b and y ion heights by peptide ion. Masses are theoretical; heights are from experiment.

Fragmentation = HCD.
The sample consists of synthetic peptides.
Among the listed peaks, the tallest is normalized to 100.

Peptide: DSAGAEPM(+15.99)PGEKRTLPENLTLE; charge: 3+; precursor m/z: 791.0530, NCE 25
m/z:148.060 abundance:66.7 ion:y1
m/z:203.066 abundance:33.3 ion:b2
m/z:261.145 abundance:96.7 ion:y2
m/z:274.103 abundance:10.0 ion:b3
m/z:331.125 abundance:26.7 ion:b4
m/z:362.192 abundance:15.0 ion:y3
m/z:402.162 abundance:28.3 ion:b5
m/z:531.205 abundance:26.7 ion:b6
m/z:775.293 abundance:10.0 ion:b8
m/z:778.872 abundance:8.3 ion:b15^2
m/z:798.933 abundance:6.7 ion:y14^2
m/z:815.415 abundance:8.3 ion:y7
m/z:891.920 abundance:5.0 ion:b17^2
m/z:920.977 abundance:100.0 ion:y16^2
m/z:948.941 abundance:28.3 ion:b18^2
m/z:985.499 abundance:36.7 ion:y17^2
m/z:1005.483 abundance:41.7 ion:b19^2
m/z:1021.017 abundance:23.3 ion:y18^2
m/z:1049.528 abundance:93.3 ion:y19^2
m/z:1056.007 abundance:95.0 ion:b20^2
m/z:1085.046 abundance:35.0 ion:y20^2
m/z:1112.549 abundance:28.3 ion:b21^2

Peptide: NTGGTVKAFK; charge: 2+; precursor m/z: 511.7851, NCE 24
m/z:147.113 abundance:14.0 ion:y1
m/z:216.098 abundance:43.0 ion:b2
m/z:273.119 abundance:3.0 ion:b3
m/z:294.181 abundance:5.0 ion:y2
m/z:330.141 abundance:2.0 ion:b4
m/z:365.218 abundance:7.0 ion:y3
m/z:404.240 abundance:20.0 ion:y8^2
m/z:431.188 abundance:2.0 ion:b5
m/z:454.764 abundance:39.0 ion:y9^2
m/z:493.313 abundance:5.0 ion:y4
m/z:592.382 abundance:4.0 ion:y5
m/z:693.429 abundance:5.0 ion:y6
m/z:729.389 abundance:4.0 ion:b8
m/z:750.451 abundance:15.0 ion:y7
m/z:807.472 abundance:100.0 ion:y8
m/z:876.457 abundance:13.0 ion:b9
m/z:908.520 abundance:5.0 ion:y9

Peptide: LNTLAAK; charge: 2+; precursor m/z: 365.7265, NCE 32
m/z:147.113 abundance:67.0 ion:y1
m/z:218.150 abundance:76.0 ion:y2
m/z:228.134 abundance:32.0 ion:b2
m/z:289.187 abundance:100.0 ion:y3
m/z:329.182 abundance:29.0 ion:b3
m/z:402.271 abundance:28.0 ion:y4
m/z:503.319 abundance:62.0 ion:y5
m/z:617.362 abundance:78.0 ion:y6

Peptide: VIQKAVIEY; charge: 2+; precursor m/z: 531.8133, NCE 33
m/z:182.081 abundance:100.0 ion:y1
m/z:213.160 abundance:27.0 ion:b2
m/z:311.124 abundance:8.0 ion:y2
m/z:341.218 abundance:15.0 ion:b3
m/z:424.208 abundance:3.0 ion:y3
m/z:441.276 abundance:5.0 ion:b8^2
m/z:469.313 abundance:6.0 ion:b4
m/z:482.279 abundance:2.0 ion:y8^2
m/z:540.350 abundance:43.0 ion:b5
m/z:639.419 abundance:47.0 ion:b6
m/z:722.408 abundance:10.0 ion:y6
m/z:752.503 abundance:21.0 ion:b7
m/z:850.467 abundance:18.0 ion:y7
m/z:881.545 abundance:10.0 ion:b8
m/z:963.551 abundance:3.0 ion:y8

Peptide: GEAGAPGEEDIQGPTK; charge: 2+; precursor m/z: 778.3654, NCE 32
m/z:147.113 abundance:2.0 ion:y1
m/z:187.071 abundance:19.0 ion:b2
m/z:258.108 abundance:22.0 ion:b3
m/z:315.130 abundance:15.0 ion:b4
m/z:345.213 abundance:4.0 ion:y3
m/z:386.167 abundance:14.0 ion:b5
m/z:402.235 abundance:16.0 ion:y4
m/z:483.220 abundance:1.0 ion:b6
m/z:530.293 abundance:10.0 ion:y5
m/z:585.786 abundance:95.0 ion:y11^2
m/z:621.304 abundance:7.0 ion:y12^2
m/z:643.377 abundance:12.0 ion:y6
m/z:758.404 abundance:7.0 ion:y7
m/z:887.447 abundance:9.0 ion:y8
m/z:1016.490 abundance:6.0 ion:y9
m/z:1073.511 abundance:18.0 ion:y10
m/z:1170.564 abundance:100.0 ion:y11
m/z:1241.601 abundance:3.0 ion:y12
m/z:1298.622 abundance:4.0 ion:y13

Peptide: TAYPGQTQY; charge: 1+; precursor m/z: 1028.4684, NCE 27
m/z:310.140 abundance:1.0 ion:y2
m/z:336.155 abundance:2.0 ion:b3
m/z:411.187 abundance:2.0 ion:y3
m/z:539.246 abundance:2.0 ion:y4
m/z:618.288 abundance:5.0 ion:b6
m/z:693.320 abundance:100.0 ion:y6
m/z:719.336 abundance:4.0 ion:b7
m/z:847.394 abundance:2.0 ion:b8
m/z:856.384 abundance:24.0 ion:y7

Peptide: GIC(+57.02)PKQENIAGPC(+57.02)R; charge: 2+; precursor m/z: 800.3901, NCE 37
m/z:171.113 abundance:15.0 ion:b2
m/z:175.119 abundance:16.0 ion:y1
m/z:331.143 abundance:14.0 ion:b3
m/z:432.202 abundance:15.0 ion:y3
m/z:489.224 abundance:39.0 ion:y4
m/z:560.261 abundance:53.0 ion:y5
m/z:586.796 abundance:23.0 ion:y10^2
m/z:635.322 abundance:40.0 ion:y11^2
m/z:673.345 abundance:17.0 ion:y6
m/z:684.350 abundance:6.0 ion:b6
m/z:715.337 abundance:29.0 ion:y12^2
m/z:787.388 abundance:43.0 ion:y7
m/z:813.392 abundance:1.0 ion:b7
m/z:916.431 abundance:69.0 ion:y8
m/z:927.435 abundance:2.0 ion:b8
m/z:1044.489 abundance:85.0 ion:y9
m/z:1172.584 abundance:25.0 ion:y10
m/z:1269.637 abundance:100.0 ion:y11
m/z:1429.667 abundance:7.0 ion:y12

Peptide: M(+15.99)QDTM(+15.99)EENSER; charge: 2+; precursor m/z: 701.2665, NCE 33
m/z:175.119 abundance:31.0 ion:y1
m/z:276.101 abundance:61.0 ion:b2
m/z:304.162 abundance:17.0 ion:y2
m/z:391.128 abundance:30.0 ion:b3
m/z:391.194 abundance:30.0 ion:y3
m/z:492.176 abundance:19.0 ion:b4
m/z:505.237 abundance:52.0 ion:y4
m/z:506.206 abundance:15.0 ion:y8^2
m/z:634.279 abundance:56.0 ion:y5
m/z:763.322 abundance:81.0 ion:y6
m/z:910.357 abundance:42.0 ion:y7
m/z:1011.405 abundance:69.0 ion:y8
m/z:1126.432 abundance:100.0 ion:y9
m/z:1254.490 abundance:6.0 ion:y10

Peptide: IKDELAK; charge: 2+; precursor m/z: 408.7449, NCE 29
m/z:147.113 abundance:36.0 ion:y1
m/z:218.150 abundance:18.0 ion:y2
m/z:242.186 abundance:9.0 ion:b2
m/z:331.234 abundance:12.0 ion:y3
m/z:352.203 abundance:32.0 ion:y6^2
m/z:357.213 abundance:3.0 ion:b3
m/z:460.277 abundance:13.0 ion:y4
m/z:486.256 abundance:6.0 ion:b4
m/z:575.304 abundance:100.0 ion:y5
m/z:599.340 abundance:1.0 ion:b5
m/z:670.377 abundance:1.0 ion:b6
m/z:703.398 abundance:92.0 ion:y6

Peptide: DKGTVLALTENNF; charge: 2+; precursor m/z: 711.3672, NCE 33
m/z:166.086 abundance:93.0 ion:y1
m/z:244.129 abundance:48.0 ion:b2
m/z:280.129 abundance:80.0 ion:y2
m/z:301.151 abundance:16.0 ion:b3
m/z:307.679 abundance:2.0 ion:b6^2
m/z:343.198 abundance:15.0 ion:b7^2
m/z:394.172 abundance:46.0 ion:y3
m/z:399.740 abundance:5.0 ion:b8^2
m/z:402.198 abundance:33.0 ion:b4
m/z:450.263 abundance:16.0 ion:b9^2
m/z:501.267 abundance:64.0 ion:b5
m/z:523.215 abundance:6.0 ion:y4
m/z:571.806 abundance:5.0 ion:b11^2
m/z:614.351 abundance:79.0 ion:b6
m/z:624.262 abundance:12.0 ion:y5
m/z:628.828 abundance:5.0 ion:b12^2
m/z:685.388 abundance:100.0 ion:b7
m/z:737.346 abundance:8.0 ion:y6
m/z:798.472 abundance:81.0 ion:b8
m/z:808.384 abundance:3.0 ion:y7
m/z:899.520 abundance:24.0 ion:b9
m/z:921.468 abundance:2.0 ion:y8
m/z:1028.562 abundance:14.0 ion:b10
m/z:1142.605 abundance:15.0 ion:b11
m/z:1256.648 abundance:3.0 ion:b12